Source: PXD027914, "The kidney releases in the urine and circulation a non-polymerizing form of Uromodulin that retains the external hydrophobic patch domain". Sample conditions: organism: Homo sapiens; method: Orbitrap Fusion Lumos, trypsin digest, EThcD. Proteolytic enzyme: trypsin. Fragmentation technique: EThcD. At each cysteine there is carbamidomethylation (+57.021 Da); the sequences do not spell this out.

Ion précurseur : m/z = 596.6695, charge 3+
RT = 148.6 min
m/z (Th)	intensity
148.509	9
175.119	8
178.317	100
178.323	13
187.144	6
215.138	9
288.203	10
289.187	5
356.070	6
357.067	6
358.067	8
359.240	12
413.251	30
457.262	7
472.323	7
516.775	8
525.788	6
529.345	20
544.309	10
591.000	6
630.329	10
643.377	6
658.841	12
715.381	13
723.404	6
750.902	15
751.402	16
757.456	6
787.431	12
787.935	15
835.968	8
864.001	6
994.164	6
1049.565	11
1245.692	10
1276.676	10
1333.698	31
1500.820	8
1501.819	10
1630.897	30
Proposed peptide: TIGAPSVIYEDLGLALR (almost certain, 99%)
Calculated monoisotopic mass: 1786.9829 Da
Error: +2.1 ppm
Intensity explained: 47%
Cleavages seen: 13 of 16
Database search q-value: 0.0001
What each peak is: {"c13+": 1333.698, "c16+": 1630.897, "y5+": 529.345, "y15++ 13C": 787.935, "y3+": 359.240, "y15++": 787.431, "y9+": 1049.565, "y2+": 288.203, "z11+": 1245.692, "z14+H+": 1501.819, "c6+": 544.309, "c12+": 1276.676, "b2+": 215.138, "z16++": 835.968, "y1+": 175.119, "y9-NH3++": 516.775, "y4+": 472.323, "y7+": 757.456, "y13++": 723.404, "a2+": 187.144, "c7+": 643.377, "c3+": 289.187}